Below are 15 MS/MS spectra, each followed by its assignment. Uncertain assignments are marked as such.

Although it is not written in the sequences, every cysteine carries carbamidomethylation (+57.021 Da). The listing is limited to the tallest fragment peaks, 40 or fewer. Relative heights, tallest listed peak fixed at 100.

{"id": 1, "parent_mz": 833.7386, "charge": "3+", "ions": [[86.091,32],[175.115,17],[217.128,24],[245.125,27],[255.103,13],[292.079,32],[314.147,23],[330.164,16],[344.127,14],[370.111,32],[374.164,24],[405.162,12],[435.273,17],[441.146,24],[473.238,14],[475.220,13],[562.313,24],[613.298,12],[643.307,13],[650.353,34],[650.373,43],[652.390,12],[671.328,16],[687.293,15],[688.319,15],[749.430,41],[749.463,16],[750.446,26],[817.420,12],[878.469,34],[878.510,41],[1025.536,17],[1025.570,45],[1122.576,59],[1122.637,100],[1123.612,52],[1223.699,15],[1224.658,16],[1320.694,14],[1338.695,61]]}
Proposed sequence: MCINSVGNGDIDTPFEVSQFLR 0.90
Modifications: only the fixed ones; Share of listed intensity explained: 34%; Organism: Homo sapiens; Precursor neutral mass: 2498.194 Da; Order taken from the database: M1-C2, N4-I11, D12-T13, S18-Q19, F20-R22
What each peak is: 1338.695 y11+, 1122.576 y9+, 749.430 y6+, 878.469 y7+, 650.353 y5+, 292.079 b2+, 435.273 y3+, 1025.536 y8+, 330.164 int. IDT, 687.293 b6-H2O+, 473.238 int. PFEV, 475.220 int. TPFE, 405.162 b3+

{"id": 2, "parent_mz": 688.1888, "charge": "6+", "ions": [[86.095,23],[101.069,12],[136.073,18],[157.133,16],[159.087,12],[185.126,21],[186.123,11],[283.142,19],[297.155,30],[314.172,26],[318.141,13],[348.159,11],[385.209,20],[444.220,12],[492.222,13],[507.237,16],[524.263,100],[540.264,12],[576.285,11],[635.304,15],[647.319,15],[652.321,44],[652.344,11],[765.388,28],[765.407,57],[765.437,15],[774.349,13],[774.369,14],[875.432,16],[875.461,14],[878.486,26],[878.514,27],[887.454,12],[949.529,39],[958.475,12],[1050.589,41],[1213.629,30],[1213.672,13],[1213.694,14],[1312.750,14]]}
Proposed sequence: ALEAFDLDPAQWGVNVQPYSGSPANLAVYTALLQPHDR 0.90
Modifications: none; Share of listed intensity explained: 65%; Organism: Homo sapiens; Precursor neutral mass: 4123.089 Da; Order taken from the database: A1-L2, F5-D6, L7-D8, P9-V28, P35-R38
What each peak is: 524.263 y4+, 765.407 y6+, 652.321 y5+, 1050.589 y9+, 949.529 y8+, 1213.629 y10+, 314.172 b3+, 878.486 y7+, 86.095 imm L/I, 185.126 b2+, 385.209 b4+, 283.142 int. PAN, 136.073 imm Y, 507.237 y4-NH3+, 157.133 a2+, 875.432 b8+, 647.319 b6+, 635.304 y5-NH3+, 540.264 int. PAQWG, 348.159 int. EAF

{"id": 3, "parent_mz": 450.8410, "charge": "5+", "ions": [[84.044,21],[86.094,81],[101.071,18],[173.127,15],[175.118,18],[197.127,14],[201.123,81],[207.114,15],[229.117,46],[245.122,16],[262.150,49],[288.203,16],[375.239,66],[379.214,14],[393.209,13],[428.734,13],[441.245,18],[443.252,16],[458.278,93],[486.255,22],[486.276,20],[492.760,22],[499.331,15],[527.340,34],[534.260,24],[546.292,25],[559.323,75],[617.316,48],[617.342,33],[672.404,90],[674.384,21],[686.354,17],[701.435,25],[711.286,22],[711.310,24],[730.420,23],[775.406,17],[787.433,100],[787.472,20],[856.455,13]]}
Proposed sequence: GIHHGPSVAQPIHLDSTQLSR 0.90
Modifications: none; Share of listed intensity explained: 26%; Organism: Homo sapiens; Precursor neutral mass: 2249.169 Da; Order taken from the database: G1-S7, P11-Q18
What each peak is: 86.094 imm L/I, 375.239 y3+, 262.150 y2+, 492.760 b10++, 486.276 y4-NH3+, 101.071 imm Q, 175.118 y1+, 686.354 b7+, 245.122 y2-NH3+, 856.455 b9+, 393.209 b8++, 428.734 b9++

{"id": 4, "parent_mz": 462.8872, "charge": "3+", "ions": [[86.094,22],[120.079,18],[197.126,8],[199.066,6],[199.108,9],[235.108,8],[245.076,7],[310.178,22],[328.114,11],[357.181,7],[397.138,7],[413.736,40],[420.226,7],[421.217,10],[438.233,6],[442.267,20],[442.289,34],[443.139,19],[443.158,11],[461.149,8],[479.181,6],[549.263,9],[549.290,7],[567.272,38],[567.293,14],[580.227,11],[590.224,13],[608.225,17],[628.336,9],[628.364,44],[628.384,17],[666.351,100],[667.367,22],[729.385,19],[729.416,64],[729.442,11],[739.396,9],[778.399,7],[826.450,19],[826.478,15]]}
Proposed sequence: ESEDFIVEQYK 0.99
Modifications: none; Share of listed intensity explained: 40%; Organism: Homo sapiens; Precursor neutral mass: 1385.640 Da; Order taken from the database: E1-D4, Y10-K11
What each peak is: 666.351 y5+, 567.272 y4+, 86.094 imm L/I, 310.178 y2+, 443.139 b4-H2O+, 120.079 imm F, 608.225 b5+, 328.114 b3-H2O+, 580.227 a5+, 549.263 y4-H2O+, 461.149 b4+, 420.226 y3-H2O+, 479.181 int. SEDF, 438.233 y3+

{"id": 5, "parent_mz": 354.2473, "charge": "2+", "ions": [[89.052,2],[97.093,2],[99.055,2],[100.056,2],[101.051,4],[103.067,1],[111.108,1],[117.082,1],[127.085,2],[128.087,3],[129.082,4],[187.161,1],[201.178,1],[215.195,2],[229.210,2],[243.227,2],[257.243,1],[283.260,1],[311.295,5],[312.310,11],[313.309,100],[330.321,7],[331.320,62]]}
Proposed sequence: no confident match
Precursor neutral mass: 706.480 Da

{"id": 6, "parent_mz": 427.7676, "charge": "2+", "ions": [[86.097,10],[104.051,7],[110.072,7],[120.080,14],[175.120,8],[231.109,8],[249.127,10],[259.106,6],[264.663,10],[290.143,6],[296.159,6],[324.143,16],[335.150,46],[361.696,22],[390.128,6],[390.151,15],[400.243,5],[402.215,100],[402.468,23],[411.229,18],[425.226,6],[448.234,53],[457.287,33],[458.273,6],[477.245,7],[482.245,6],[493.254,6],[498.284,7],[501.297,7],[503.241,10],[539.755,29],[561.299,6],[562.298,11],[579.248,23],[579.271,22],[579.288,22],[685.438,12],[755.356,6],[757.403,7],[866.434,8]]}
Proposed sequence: no confident match
Precursor neutral mass: 853.521 Da

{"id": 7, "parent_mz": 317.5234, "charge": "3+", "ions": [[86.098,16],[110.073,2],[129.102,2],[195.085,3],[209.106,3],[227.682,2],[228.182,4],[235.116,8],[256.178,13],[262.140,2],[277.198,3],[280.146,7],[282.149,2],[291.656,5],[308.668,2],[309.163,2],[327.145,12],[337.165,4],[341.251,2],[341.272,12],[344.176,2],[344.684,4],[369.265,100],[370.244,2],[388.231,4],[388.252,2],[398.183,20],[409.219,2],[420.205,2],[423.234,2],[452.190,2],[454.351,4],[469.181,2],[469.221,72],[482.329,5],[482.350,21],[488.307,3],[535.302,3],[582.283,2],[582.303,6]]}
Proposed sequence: no confident match
Precursor neutral mass: 949.548 Da

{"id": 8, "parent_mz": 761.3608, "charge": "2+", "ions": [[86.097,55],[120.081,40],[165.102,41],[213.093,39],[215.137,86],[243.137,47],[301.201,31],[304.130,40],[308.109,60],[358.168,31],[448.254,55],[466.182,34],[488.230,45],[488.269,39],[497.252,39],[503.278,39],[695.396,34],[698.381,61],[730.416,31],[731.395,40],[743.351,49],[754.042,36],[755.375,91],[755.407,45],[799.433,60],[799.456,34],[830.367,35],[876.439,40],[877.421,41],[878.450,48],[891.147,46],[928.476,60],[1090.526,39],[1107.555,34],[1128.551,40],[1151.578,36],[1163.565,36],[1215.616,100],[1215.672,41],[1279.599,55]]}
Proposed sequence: no confident match
Precursor neutral mass: 1520.707 Da

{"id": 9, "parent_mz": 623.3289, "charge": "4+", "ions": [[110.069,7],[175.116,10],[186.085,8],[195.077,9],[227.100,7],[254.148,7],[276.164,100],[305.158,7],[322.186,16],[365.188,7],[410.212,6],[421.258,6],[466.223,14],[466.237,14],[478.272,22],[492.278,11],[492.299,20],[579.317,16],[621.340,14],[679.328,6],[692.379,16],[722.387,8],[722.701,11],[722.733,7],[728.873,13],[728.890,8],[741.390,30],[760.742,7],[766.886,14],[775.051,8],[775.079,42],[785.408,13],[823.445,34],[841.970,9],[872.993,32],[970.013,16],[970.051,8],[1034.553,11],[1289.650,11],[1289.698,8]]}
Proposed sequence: unidentified
Precursor neutral mass: 2489.286 Da

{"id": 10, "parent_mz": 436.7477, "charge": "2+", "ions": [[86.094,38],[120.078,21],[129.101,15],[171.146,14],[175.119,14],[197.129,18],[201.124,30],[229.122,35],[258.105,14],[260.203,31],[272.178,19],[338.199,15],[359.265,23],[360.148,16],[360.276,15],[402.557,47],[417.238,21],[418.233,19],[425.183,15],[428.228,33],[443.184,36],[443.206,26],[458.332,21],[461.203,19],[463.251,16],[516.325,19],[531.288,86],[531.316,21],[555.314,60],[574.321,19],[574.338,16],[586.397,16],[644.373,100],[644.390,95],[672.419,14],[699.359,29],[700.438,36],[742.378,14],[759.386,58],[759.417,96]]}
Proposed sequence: LDINLER 0.75; else LDLEGIGR 0.05
Precursor neutral mass: 871.481 Da
What each peak is for the leading candidate: 644.373 y5+, 531.288 y4+, 759.386 y6+, 86.094 imm L/I, 229.122 b2+, 428.228 prec-NH3++, 201.124 a2+, 417.238 y3+, 175.119 y1+, 742.378 y6-NH3+

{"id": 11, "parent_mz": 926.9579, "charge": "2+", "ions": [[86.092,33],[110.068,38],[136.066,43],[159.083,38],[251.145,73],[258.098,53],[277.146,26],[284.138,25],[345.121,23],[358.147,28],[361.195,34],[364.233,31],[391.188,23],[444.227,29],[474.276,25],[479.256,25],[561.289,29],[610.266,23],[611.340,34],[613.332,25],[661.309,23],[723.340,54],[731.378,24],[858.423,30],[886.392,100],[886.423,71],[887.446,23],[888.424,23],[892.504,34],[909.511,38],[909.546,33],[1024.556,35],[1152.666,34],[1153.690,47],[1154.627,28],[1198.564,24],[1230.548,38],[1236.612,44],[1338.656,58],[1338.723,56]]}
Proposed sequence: AERSQLQGPSSSEYWK 0.30
Precursor neutral mass: 1851.901 Da
What each peak is: 886.392 y7+, 444.227 b4+

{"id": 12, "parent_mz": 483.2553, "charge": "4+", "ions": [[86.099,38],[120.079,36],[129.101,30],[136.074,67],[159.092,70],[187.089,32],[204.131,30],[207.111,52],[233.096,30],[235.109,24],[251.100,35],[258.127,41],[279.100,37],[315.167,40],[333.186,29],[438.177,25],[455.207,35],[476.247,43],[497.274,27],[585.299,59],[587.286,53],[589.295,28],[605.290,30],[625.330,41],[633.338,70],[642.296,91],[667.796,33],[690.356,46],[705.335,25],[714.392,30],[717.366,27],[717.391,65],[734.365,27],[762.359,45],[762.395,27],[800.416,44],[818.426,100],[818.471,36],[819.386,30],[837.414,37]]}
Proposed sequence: no peptide assigned
Precursor neutral mass: 1928.992 Da

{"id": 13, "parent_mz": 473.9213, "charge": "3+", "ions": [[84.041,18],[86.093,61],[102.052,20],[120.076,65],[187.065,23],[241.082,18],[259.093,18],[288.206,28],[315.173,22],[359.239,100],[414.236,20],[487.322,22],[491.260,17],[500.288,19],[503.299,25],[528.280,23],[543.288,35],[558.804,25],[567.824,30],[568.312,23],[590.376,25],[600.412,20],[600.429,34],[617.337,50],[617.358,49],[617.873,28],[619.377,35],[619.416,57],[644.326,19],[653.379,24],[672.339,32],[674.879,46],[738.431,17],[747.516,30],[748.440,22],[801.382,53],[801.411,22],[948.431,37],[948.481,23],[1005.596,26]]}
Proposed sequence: KADVEEEFLALR 0.65
Precursor neutral mass: 1418.742 Da
What each peak is: 359.239 y3+, 86.093 imm L/I, 948.431 b8+, 543.288 b5+, 288.206 y2+, 748.440 y6+, 414.236 b4+

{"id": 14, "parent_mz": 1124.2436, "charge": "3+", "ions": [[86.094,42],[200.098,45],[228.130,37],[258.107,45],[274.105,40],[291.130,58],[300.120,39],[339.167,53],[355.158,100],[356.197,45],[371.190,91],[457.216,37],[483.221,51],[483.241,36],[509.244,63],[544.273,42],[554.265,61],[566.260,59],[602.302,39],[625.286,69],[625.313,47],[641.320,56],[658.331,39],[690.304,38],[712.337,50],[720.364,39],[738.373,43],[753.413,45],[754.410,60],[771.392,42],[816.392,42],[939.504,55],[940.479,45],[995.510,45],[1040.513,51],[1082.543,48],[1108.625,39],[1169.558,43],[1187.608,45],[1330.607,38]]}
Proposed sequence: no peptide assigned
Precursor neutral mass: 3369.709 Da

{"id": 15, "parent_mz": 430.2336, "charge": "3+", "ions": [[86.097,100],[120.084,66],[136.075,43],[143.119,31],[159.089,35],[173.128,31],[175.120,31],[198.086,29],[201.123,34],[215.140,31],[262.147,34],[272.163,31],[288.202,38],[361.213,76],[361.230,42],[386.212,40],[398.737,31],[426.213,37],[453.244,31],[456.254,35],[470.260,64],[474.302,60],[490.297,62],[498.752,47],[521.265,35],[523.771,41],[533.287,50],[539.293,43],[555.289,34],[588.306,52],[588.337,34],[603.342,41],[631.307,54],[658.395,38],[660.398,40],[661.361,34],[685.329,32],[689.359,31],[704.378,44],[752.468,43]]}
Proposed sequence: no peptide assigned
Precursor neutral mass: 1287.679 Da

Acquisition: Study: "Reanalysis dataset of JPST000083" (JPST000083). The sample was prepared from Homo sapiens. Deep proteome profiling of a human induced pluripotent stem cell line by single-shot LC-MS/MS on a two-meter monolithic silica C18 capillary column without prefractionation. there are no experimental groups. iPSC protein digest analysed without prefractionation on a two-meter monolithic silica C18 capillary column coupled to a TripleTOF 5600; data searched with ProteinPilot, X!Tandem and Comet against UniProt/Swiss-Prot human. Enzymatic digestion was performed using trypsin. Spectra from TripleTOF 5600.